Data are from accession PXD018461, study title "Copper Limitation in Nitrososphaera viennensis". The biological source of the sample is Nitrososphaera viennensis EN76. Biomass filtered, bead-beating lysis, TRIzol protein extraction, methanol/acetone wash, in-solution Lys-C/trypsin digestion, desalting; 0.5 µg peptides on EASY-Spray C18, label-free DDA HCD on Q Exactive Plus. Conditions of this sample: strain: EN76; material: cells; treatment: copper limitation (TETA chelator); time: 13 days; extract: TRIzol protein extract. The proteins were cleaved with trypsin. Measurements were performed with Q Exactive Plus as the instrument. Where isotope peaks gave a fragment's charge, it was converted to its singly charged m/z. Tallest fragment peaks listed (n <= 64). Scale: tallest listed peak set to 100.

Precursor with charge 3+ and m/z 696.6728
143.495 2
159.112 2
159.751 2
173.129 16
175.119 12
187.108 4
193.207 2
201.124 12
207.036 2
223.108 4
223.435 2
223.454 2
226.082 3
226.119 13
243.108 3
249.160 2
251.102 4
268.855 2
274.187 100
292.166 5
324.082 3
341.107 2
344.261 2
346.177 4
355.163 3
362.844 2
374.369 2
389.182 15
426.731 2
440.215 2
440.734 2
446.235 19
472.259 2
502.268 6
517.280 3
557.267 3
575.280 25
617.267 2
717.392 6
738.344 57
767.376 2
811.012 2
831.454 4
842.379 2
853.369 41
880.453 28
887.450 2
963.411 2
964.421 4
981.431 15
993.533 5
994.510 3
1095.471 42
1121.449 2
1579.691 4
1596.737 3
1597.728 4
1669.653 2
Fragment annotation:
m/z 175.119: y1
m/z 274.187: y2
m/z 446.235: y4
m/z 575.280: y5
m/z 738.344: y6
m/z 853.369: y7
m/z 981.431: y8
m/z 1095.471: y9
m/z 1596.737: y13
m/z 201.124: b2
m/z 717.392: b6
m/z 880.453: b7
m/z 440.734: b7(2+)
m/z 993.533: b8
m/z 557.267: y5-H2O
m/z 963.411: y8-H2O
m/z 1579.691: y13-NH3
m/z 346.177: b3-H2O
m/z 173.129: a2
m/z 223.108: internal-SY-CO
m/z 226.119: internal-PQ
m/z 243.108: internal-NQ
m/z 251.102: internal-SY
m/z 292.166: internal-YK
m/z 389.182: internal-PQY
m/z 502.268: internal-PQYL
m/z 517.280: internal-YKPQ
m/z 1597.728: y13 13C
Possible identities:
1. ISYKPQYLNQDYEGDVR | 99%
Formula: C93H138N24O31 | Precursor error: +0.3 ppm | Intensity explained: 87% | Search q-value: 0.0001 | Protein: ABC transporter-related RNase L inhibitor (NVIE_017610, A0A060HHF1) | Taxon: Nitrososphaera viennensis | Neutral mass: 2086.997 Da | Stretches of unproven order: I1-S2, Y3-K4, P5-Q6, G14-D15